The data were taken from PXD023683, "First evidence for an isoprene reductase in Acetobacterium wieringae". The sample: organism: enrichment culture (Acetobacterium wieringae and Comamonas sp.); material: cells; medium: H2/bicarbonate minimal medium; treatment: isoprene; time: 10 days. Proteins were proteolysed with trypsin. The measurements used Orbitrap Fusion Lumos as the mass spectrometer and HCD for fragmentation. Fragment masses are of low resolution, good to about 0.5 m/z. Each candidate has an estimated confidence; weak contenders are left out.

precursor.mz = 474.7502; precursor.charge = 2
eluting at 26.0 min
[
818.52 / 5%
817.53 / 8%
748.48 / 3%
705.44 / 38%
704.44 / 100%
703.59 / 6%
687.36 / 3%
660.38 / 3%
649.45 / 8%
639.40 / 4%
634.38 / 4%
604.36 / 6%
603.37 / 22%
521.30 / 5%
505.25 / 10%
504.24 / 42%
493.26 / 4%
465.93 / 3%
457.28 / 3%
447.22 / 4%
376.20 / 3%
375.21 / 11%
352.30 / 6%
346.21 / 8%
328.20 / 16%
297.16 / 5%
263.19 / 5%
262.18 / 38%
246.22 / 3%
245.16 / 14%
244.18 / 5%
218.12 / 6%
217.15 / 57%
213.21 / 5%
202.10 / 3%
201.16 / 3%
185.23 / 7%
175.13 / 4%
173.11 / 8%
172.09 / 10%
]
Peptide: MITVGQGSR [0.95]
Modifications: none | Elemental formula: C38H69N13O13S | Monoisotopic mass: 947.4859 Da | Precursor mass error: -0.0 ppm | Explained intensity: 76% | Observed mass: 947.486 Da | Residues the ladder does not order: Q6-G7
Assigned peaks:
[
818.52 / 5% <y8 13C>
817.53 / 8% <y8>
748.48 / 3% <unassigned>
705.44 / 38% <y7 13C>
704.44 / 100% <y7>
703.59 / 6% <unassigned>
687.36 / 3% <unassigned>
660.38 / 3% <unassigned>
649.45 / 8% <unassigned>
639.40 / 4% <unassigned>
634.38 / 4% <unassigned>
604.36 / 6% <y6 13C>
603.37 / 22% <y6>
521.30 / 5% <unassigned>
505.25 / 10% <y5 13C>
504.24 / 42% <y5>
493.26 / 4% <unassigned>
465.93 / 3% <p-H2O 2+>
457.28 / 3% <unassigned>
447.22 / 4% <y4>
376.20 / 3% <unassigned>
375.21 / 11% <unassigned>
352.30 / 6% <unassigned>
346.21 / 8% <b3>
328.20 / 16% <b3-H2O>
297.16 / 5% <unassigned>
263.19 / 5% <unassigned>
262.18 / 38% <y2>
246.22 / 3% <unassigned>
245.16 / 14% <b2>
244.18 / 5% <y2-H2O>
218.12 / 6% <unassigned>
217.15 / 57% <a2>
213.21 / 5% <unassigned>
202.10 / 3% <unassigned>
201.16 / 3% <unassigned>
185.23 / 7% <unassigned>
175.13 / 4% <y1>
173.11 / 8% <unassigned>
172.09 / 10% <unassigned>
]